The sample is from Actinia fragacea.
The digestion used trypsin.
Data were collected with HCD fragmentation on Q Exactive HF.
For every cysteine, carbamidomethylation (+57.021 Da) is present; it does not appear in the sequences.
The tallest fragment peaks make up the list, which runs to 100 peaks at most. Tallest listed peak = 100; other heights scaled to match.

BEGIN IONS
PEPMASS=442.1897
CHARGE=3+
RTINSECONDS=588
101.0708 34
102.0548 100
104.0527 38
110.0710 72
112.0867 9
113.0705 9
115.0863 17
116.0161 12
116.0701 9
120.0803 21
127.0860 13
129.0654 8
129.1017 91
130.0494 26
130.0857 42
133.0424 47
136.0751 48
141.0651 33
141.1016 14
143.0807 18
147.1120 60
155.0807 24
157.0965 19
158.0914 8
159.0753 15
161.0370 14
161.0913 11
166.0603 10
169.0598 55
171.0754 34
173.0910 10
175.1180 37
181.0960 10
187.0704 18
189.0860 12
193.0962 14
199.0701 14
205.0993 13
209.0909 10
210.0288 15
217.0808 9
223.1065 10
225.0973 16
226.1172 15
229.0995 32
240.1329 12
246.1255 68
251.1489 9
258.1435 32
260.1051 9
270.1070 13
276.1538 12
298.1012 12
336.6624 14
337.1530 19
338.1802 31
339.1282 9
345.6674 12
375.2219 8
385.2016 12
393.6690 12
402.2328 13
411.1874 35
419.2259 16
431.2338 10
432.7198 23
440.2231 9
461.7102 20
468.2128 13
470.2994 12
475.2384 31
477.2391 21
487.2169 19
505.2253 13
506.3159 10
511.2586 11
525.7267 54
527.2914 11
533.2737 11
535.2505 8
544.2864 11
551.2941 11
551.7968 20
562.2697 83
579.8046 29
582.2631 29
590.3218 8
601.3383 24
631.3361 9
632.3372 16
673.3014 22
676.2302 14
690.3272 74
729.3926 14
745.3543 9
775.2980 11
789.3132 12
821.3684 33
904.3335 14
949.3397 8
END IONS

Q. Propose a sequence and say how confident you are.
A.
1) EGESTMQSHYR: 99%

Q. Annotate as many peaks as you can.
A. 101.0708 Q immonium | 102.0548 a1 | 104.0527 M immonium | 110.0710 H immonium | 112.0867 R-17 immonium | 136.0751 Y immonium | 158.0914 y1-17 | 159.0753 a2 | 169.0598 b2-18 | 175.1180 y1 | 187.0704 b2 | 298.1012 b3-18 | 336.6624 y5-18(2+) | 337.1530 y5-17(2+) | 338.1802 y2 | 345.6674 y5(2+) | 411.1874 y6(2+) | 461.7102 y7(2+) | 475.2384 y3 | 505.2253 y8(2+) | 562.2697 y4 | 673.3014 y5-17 | 690.3272 y5 | 821.3684 y6

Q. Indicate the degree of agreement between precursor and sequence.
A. Against the calculated m/z of 442.1911, the error is -3.1 ppm.